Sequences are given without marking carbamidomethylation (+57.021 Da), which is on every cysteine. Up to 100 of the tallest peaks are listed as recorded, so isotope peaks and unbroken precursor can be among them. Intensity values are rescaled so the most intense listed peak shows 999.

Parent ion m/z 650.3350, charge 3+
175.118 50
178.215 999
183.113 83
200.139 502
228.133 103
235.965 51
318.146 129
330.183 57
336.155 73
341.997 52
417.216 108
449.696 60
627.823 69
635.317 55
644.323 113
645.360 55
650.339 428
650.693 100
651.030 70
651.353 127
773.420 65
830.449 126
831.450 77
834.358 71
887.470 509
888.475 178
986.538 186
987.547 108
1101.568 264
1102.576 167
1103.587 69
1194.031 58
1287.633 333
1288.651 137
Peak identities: 175.118 (y1 +R), 645.360 (y4 +DK(+114.04)I), 773.420 (y5 +Q), 830.449 (y6 +G), 887.470 (y7 +G), 986.538 (y8 +V), 1101.568 (y9 +D), 1287.633 (y10 +W), 644.323 (y10^2), 228.133 (b2 +NI), 635.317 (y10-18^2), 200.139 (a2), 318.146 (SFT-18 internal), 336.155 (SFT internal), 831.450 (y6 M+1), 888.475 (y7 M+1), 987.547 (y8 M+1), 1102.576 (y9 M+1), 1103.587 (y9 M+2)
Proposed peptide: NISFTVWDVGGQDK(+114.04)IR (0.99)
Molecular formula: C86H133N25O27; Theoretical neutral mass: 1947.9803 Da; Explained intensity: 56%; Backbone bonds with an ion: 9 of 15; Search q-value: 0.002; Measured neutral mass: 1947.983 Da

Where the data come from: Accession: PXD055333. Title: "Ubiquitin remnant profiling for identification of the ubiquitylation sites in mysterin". Taxonomy: Homo sapiens. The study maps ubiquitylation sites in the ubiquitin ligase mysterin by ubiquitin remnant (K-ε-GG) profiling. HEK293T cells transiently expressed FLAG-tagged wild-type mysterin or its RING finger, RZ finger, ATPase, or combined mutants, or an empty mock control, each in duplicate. The sample: strain: HEK293T; material: cells; extract: K-ε-GG ubiquitin remnant peptide enrichment. For digestion, trypsin was used. Acquired on Orbitrap Fusion Lumos with HCD.